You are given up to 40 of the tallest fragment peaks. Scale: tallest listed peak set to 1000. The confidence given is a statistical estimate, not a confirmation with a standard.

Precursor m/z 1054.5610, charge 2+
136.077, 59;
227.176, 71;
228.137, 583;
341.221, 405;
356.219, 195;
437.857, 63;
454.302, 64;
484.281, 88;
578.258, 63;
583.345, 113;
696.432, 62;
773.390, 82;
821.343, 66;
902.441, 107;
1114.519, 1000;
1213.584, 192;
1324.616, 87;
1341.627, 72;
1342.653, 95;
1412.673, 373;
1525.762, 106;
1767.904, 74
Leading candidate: VQLLEIAQVPDEHVNEFK [0.99]
Modifications: none | Chemical formula: C95H150N24O30 | Calculated mass: 2107.0950 Da | Error: +5.9 ppm | Share of listed intensity explained: 91% | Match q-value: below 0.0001 | Neutral mass: 2107.107 Da
Ions assigned:
227.18: int LL
228.14: b2+
341.22: b3+
356.22: int LLE
454.30: b4+
578.26: int PDEHV
583.35: b5+
696.43: b6+
773.39: y6+
902.44: y7+
1114.52: y9+
1213.58: y10+
1324.62: y11-NH3+
1341.63: y11+
1412.67: y12+
1525.76: y13+
1767.90: y15+

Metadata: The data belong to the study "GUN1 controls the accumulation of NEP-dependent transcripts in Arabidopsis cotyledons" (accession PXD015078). Taxon: Arabidopsis thaliana. Conditions of this sample: strain: Col-0; genotype: wild type; material: seedlings (cotyledons); treatment: lincomycin; time: 6 days after sowing; extract: soluble protein fraction. For digestion, trypsin was used. For these measurements the instrument was Q Exactive.